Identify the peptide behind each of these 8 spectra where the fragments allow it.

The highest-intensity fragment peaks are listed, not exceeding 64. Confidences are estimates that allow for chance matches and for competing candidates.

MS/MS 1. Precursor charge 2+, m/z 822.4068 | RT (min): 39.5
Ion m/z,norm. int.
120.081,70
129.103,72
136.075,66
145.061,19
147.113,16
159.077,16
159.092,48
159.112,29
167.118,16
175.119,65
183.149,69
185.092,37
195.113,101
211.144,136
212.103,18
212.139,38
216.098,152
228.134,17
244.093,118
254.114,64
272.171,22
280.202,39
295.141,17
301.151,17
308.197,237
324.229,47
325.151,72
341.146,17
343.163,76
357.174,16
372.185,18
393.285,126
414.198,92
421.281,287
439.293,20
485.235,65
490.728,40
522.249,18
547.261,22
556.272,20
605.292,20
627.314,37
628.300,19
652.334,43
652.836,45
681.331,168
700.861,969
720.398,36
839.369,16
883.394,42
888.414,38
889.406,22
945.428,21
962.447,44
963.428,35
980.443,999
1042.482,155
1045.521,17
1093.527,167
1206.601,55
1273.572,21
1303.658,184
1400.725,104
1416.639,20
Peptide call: [+57.0215]-DAPPLLPSDTGQGYR
Conf.: likely
Other possibilities: D[+57.0215]APPLLPSDTGQGYR - long shot
Same sequence; the site is what is uncertain.
Observed mass: 1642.799 Da
Fragment annotation under the best match:
Y immonium: 136.075
a1: 145.061
int TG: 159.077
int PP-CO: 167.118
y1: 175.119
int PL-CO: 183.149
int PS: 185.092
int PP: 195.113
int PL: 211.144
a2: 216.098
b2: 244.093
int PPL: 308.197
int PLL: 324.229
b3: 341.146
int PPLL: 421.281
y9 2+: 490.728
y10 2+: 547.261
y12 2+: 652.334
y12 2+ M+1: 652.836
y6: 681.331
y13 2+: 700.861
y8: 883.394
y9-H2O: 962.447
y9-NH3: 963.428
y9: 980.443
y10: 1093.527
y11: 1206.601
y12: 1303.658
y13: 1400.725

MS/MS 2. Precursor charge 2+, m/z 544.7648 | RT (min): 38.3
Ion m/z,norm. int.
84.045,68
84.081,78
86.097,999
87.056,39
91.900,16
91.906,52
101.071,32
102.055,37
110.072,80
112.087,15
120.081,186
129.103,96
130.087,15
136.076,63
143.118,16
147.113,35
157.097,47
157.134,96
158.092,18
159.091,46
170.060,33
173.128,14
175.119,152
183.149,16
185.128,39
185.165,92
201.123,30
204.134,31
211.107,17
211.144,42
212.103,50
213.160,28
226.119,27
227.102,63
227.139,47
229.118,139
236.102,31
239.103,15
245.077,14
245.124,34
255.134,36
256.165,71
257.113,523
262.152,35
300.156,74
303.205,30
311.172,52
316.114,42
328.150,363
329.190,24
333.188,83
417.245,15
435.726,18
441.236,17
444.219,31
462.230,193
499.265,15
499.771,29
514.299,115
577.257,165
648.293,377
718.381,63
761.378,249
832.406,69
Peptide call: [+27.9949]-DLALADEASR
Conf.: very likely
Molecular formula: C44H73N13O19 | Monoisotopic mass: 1087.5146 Da | Error: +0.4 ppm | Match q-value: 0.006 | Protein's organism: Homo sapiens | Observed mass: 1087.515 Da
Fragment annotation:
E-H2O immonium: 84.045
L/I immonium: 86.097
E immonium: 102.055
R-NH3 immonium: 112.087
int LA-CO: 157.134
y1-NH3: 158.092
y1: 175.119
int LA: 185.128
a2: 229.118
b2-H2O: 239.103
int DE: 245.077
y2-NH3: 245.124
int ALA: 256.165
b2: 257.113
y2: 262.152
a3: 300.156
int ADE: 316.114
b3: 328.150
y3: 333.188
b4: 441.236
y4-H2O: 444.219
y4: 462.230
y5: 577.257
y6: 648.293
y7: 761.378

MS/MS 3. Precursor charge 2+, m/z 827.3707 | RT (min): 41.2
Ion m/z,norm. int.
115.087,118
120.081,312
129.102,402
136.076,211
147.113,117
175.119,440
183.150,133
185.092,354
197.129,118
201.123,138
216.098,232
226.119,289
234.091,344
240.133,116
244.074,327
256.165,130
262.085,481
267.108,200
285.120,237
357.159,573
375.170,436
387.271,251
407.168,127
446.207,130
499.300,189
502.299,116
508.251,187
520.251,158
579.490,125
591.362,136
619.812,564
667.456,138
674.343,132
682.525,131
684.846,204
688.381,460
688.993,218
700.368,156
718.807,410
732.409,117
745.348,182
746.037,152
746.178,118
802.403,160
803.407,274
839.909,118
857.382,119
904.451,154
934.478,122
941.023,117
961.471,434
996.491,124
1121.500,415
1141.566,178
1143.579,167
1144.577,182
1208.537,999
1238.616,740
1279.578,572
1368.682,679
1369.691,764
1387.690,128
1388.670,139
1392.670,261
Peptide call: [+43.0058]-MSLASC[+57.0215]GTDWDIVR
Conf.: very likely
Molecular formula: C68H108N20O24S2 | Monoisotopic mass: 1652.7287 Da | Error: -1.1 ppm | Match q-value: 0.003 | Protein's organism: Homo sapiens | Observed mass: 1652.727 Da
Fragment annotation:
y1: 175.119
a2: 234.091
b2-H2O: 244.074
b2: 262.085
b3-H2O: 357.159
b3: 375.170
y3: 387.271
b4: 446.207
y4: 502.299
y5: 688.381
y6: 803.407
y7: 904.451
y8: 961.471
y9: 1121.500
y10: 1208.537
y11: 1279.578
y12: 1392.670

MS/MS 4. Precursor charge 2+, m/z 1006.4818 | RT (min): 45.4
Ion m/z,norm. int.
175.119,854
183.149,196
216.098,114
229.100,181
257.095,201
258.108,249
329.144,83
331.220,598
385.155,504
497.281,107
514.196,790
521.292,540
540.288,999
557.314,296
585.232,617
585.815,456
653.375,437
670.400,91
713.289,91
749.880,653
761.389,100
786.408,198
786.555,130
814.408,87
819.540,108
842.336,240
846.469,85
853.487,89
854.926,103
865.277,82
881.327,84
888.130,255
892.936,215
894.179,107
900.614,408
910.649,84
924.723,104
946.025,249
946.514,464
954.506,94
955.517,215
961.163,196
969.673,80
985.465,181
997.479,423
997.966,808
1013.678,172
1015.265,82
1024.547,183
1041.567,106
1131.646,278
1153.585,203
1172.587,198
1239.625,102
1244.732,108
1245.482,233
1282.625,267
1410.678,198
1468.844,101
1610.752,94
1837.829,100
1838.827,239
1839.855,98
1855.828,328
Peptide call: C[+39.9949]LQEAQEEGNSILPERR
Conf.: likely
Observed mass: 2010.949 Da
Fragment annotation:
y1: 175.119
a2: 229.100
b2: 257.095
int QE: 258.108
int QEA: 329.144
y2: 331.220
b3: 385.155
b4: 514.196
y9 2+: 521.292
y4-NH3: 540.288
y4: 557.314
b5: 585.232
y10 2+: 585.815
y5-NH3: 653.375
y5: 670.400
b6: 713.289
y13 2+: 749.880
y14 2+: 814.408
b7: 842.336
y7-NH3: 853.487
precursor-H2O 2+: 997.479
precursor-NH3 2+: 997.966
y9-NH3: 1024.547
y9: 1041.567
y10-NH3: 1153.585
y11-NH3: 1282.625
y12-NH3: 1410.678
y14-NH3: 1610.752
b16: 1837.829

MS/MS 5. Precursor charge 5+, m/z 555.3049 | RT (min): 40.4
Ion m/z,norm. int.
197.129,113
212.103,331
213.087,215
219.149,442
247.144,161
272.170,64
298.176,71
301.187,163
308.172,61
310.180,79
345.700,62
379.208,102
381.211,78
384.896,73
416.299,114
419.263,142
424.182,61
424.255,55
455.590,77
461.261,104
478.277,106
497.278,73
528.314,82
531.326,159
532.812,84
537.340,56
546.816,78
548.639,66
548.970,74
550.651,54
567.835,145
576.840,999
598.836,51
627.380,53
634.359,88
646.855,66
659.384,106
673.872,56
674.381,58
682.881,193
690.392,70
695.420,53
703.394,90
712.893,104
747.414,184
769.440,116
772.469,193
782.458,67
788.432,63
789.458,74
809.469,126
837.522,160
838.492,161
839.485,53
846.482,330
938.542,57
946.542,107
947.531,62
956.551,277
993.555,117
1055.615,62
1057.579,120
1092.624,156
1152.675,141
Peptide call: none found
Observed mass: 2771.488 Da

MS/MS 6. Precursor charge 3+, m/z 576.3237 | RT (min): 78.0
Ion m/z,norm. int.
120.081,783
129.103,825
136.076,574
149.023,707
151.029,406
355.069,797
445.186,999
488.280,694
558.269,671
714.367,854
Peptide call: [+57.0215]-C[+57.0215]VGALVGLAVLELNNK
Conf.: long shot
Observed mass: 1725.949 Da
Fragment annotation:
y1-H2O: 129.103
b4: 445.186
y4: 488.280
b5: 558.269
b7: 714.367

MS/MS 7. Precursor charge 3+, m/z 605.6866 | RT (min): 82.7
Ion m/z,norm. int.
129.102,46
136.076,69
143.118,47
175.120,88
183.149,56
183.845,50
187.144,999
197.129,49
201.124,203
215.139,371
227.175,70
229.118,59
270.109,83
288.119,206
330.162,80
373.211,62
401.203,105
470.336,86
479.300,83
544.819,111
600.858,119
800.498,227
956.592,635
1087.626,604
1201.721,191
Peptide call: TLATDILMGVLK[+57.0215]EVVR
Conf.: long shot
Other possibilities: TLATDILMGVLKE[+57.0215]VVR - long shot
Same sequence; the site is what is uncertain.
Observed mass: 1814.038 Da
Fragment annotation under the best match:
y1: 175.120
a2: 187.144
b2-H2O: 197.129
int DI-CO: 201.124
b2: 215.139
int IL: 227.175
int DI: 229.118
int ATD-H2O: 270.109
int ATD: 288.119
int LATD: 401.203
y10 2+: 600.858
y6: 800.498
y8: 956.592
y9: 1087.626

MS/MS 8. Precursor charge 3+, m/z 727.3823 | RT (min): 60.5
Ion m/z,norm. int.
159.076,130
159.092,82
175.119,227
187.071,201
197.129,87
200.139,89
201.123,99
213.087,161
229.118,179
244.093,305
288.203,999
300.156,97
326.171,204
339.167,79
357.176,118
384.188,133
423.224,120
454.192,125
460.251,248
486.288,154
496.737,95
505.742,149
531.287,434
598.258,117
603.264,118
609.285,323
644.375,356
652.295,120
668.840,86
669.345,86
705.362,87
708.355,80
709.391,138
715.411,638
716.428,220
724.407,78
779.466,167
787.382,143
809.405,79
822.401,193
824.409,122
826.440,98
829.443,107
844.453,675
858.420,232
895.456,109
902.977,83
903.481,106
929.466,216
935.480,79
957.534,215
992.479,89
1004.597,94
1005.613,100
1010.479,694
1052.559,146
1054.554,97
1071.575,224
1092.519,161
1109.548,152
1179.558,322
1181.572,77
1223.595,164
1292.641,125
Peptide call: N[+0.9840]GTKPPLDADVNLEAIAGDLR
Conf.: very likely
Molecular formula: C93H154N26O34 | Monoisotopic mass: 2179.1121 Da | Error: +6.0 ppm | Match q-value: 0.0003 | Protein's organism: Homo sapiens | Observed mass: 2179.125 Da
Fragment annotation:
int GT: 159.076
y1: 175.119
int DA: 187.071
int LD-CO: 201.123
int LD: 229.118
int AGD: 244.093
y2: 288.203
int LDA: 300.156
int PLD: 326.171
int NLE-H2O: 339.167
int NLE: 357.176
b4-H2O: 384.188
int PPLD: 423.224
y4: 460.251
b10-H2O 2+: 496.737
b10 2+: 505.742
y5: 531.287
int PPLDAD: 609.285
y6: 644.375
b13 2+: 668.840
b13 2+ M+1: 669.345
b7: 709.391
y7: 715.411
b8: 824.409
y8-H2O: 826.440
y8: 844.453
b9: 895.456
y9: 957.534
b10-H2O: 992.479
b10: 1010.479
y10-NH3: 1054.554
y10: 1071.575
b11-NH3: 1092.519
b11: 1109.548
b12: 1223.595

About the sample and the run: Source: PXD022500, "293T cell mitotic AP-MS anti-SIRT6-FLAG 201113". Species of origin: Homo sapiens. Conditions of this sample: strain: HEK293T; material: cells; treatment: paclitaxel (mitotic arrest); time: mitosis; medium: DMEM with 10% fetal bovine serum; extract: anti-FLAG immunoprecipitation, in-gel digest. enzyme=trypsin. Spectra were recorded on Q Exactive HF using HCD fragmentation.